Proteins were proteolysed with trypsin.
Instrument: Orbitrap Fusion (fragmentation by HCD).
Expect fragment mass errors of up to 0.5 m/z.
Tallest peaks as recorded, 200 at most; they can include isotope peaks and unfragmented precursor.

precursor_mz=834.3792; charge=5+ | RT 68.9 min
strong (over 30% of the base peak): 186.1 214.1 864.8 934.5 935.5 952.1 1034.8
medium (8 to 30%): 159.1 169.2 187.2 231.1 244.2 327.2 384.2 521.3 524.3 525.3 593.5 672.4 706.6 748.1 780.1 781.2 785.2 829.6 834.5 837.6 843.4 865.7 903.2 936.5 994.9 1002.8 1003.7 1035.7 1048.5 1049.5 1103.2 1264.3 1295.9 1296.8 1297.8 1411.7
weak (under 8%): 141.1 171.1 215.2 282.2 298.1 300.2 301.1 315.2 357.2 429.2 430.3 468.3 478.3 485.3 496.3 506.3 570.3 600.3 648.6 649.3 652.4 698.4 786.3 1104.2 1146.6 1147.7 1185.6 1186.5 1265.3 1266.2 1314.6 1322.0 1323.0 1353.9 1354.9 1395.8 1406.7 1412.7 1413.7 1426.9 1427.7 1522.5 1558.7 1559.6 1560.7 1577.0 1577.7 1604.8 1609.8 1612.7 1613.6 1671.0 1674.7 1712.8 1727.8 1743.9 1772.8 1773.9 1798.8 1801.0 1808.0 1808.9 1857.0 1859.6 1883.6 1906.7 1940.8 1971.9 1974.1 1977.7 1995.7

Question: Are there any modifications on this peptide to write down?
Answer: Yes, record oxidation on M25.

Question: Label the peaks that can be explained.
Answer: y5 = 521.3; y6 = 652.4; y9 = 934.5; y10 = 1048.5; y11 = 1185.6; y11(2+) = 593.5; y12 = 1314.6; y13 = 1411.7; y13(2+) = 706.6; y14(2+) = 780.1; y16 = 1772.8; y19(2+) = 1034.8; y20(2+) = 1103.2; y21(2+) = 1146.6; y24(2+) = 1295.9; y24(3+) = 864.8; y25(2+) = 1353.9; y25(3+) = 903.2; y26(3+) = 952.1; y27(3+) = 994.9; b2 = 214.1; b3 = 327.2; b4 = 384.2; b5 = 570.3; b6 = 698.4; b14 = 1577.7; a2 = 186.1; y15(2+) or y8 = 837.6; Imm-W = 159.1; y9 isotope = 935.5; y10 isotope = 1049.5; y13 isotope = 1412.7; y16 isotope = 1773.9

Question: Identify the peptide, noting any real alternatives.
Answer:
  NVLGWQDANSTEFDPTTSHPVVVDM[Oxidation]PEHNPGQMGGTMR - 99%

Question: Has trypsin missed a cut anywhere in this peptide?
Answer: No, none.

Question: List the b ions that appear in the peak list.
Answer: b2, b3, b4, b5, b6 and b14.

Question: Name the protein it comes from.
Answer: CTP synthase 1 (CTPS1, P17812), residues 412 to 449.

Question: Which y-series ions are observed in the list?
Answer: y5, y6, y9, y10, y11, y12, y13, y14, y16, y19, y20, y21, y24, y25, y26 and y27.